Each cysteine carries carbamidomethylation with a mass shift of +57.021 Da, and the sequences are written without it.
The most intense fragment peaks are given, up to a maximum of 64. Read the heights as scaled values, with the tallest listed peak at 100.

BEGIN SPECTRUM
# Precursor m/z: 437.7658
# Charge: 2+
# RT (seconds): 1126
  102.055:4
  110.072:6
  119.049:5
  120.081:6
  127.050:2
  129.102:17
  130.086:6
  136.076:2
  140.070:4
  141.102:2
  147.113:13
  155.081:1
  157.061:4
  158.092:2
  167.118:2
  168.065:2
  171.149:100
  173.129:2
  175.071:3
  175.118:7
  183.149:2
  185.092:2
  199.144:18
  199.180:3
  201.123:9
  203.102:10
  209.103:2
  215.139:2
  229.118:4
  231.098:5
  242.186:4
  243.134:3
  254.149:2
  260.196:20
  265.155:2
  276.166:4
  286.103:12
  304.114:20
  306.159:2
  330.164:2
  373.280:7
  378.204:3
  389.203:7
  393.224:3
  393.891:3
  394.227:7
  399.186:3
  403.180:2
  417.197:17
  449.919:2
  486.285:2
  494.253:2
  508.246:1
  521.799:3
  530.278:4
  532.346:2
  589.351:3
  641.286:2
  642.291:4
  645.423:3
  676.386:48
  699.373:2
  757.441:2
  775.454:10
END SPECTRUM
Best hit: VVSSEILK
Estimated probability: 99%
Molecular formula: C39H71N9O13
Calculated mass: 873.5171 Da
Error: -0.1 ppm
Matched intensity: 69%
Backbone bonds with an ion: 6 of 7
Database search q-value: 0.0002
Measured neutral mass: 873.517 Da
Order not fixed by the main ion series: S4-E5
Labelled peaks:
102.055: imm(E)
129.102: y1-H2O
130.086: y1-NH3
147.113: y1
157.061: internal SS-H2O
171.149: a2
175.071: internal SS
199.144: b2
215.139: internal EI-CO
242.186: y2-H2O
243.134: internal EI
260.196: y2
286.103: internal SSE-H2O
304.114: internal SSE
330.164: internal SEI
373.280: y3
403.180: internal VSSE
417.197: internal SSEI
589.351: y5
676.386: y6
757.441: y7-H2O
775.454: y7

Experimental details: The sample under study is from Salmo salar. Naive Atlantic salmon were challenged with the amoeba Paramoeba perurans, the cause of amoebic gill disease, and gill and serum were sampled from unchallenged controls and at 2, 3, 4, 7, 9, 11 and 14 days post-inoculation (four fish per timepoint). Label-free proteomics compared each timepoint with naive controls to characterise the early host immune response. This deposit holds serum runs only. Sample details: material: blood serum. Protein cleavage by trypsin. MS2 spectra: HCD, acquired on Q Exactive.